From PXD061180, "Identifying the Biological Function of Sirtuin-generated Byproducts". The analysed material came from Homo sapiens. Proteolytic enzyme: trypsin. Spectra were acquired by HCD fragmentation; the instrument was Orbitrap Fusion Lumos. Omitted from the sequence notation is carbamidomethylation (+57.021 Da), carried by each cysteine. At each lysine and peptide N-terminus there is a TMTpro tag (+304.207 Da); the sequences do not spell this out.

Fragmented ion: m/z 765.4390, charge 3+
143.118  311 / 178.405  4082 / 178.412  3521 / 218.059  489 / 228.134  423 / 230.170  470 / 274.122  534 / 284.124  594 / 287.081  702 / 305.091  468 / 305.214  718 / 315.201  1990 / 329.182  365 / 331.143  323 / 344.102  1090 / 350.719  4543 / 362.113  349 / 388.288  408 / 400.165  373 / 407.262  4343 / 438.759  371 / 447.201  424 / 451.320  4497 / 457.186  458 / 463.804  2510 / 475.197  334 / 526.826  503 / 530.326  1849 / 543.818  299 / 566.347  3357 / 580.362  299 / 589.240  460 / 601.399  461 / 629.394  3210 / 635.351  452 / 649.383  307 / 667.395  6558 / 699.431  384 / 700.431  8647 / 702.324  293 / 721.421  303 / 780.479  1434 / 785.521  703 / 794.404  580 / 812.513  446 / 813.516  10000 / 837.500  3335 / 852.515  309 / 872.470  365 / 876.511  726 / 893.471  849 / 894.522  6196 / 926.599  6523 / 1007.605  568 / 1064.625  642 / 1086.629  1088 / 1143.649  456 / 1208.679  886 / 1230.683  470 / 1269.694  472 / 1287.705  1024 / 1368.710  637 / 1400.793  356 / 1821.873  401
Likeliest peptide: PQVAIICGSGLGGLTDK - 0.99
Calculated monoisotopic mass: 2293.2961 Da | Precursor mass error: -0.4 ppm | Explained intensity: 69% | Bond coverage: 15 of 16 | Source protein: Purine nucleoside phosphorylase (PNP, P00491) | Residues: 25-41 | Taxon: Homo sapiens | Order taken from the database: P1-Q2
Marked peaks:
451.320: y1
566.347: y2
667.395: y3
780.479: y4
837.500: y5
894.522: y6
1007.605: y7
1064.625: y8
1208.679: y10
1368.710: y11
530.326: b2
629.394: b3
700.431: b4
813.516: b5
926.599: b6
1086.629: b7
1143.649: b8
1230.683: b9
1287.705: b10
1400.793: b11
649.383: y3-18
876.511: y6-18
438.759: y6-18^2
1269.694: b10-18
601.399: a3
785.521: a5
218.059: int. CG
228.134: int. QV
274.122: int. IC
287.081: int. CGS-18
305.091: int. CGS
329.182: int. GGLT
331.143: int. ICG
362.113: int. CGSG
305.214: tag ion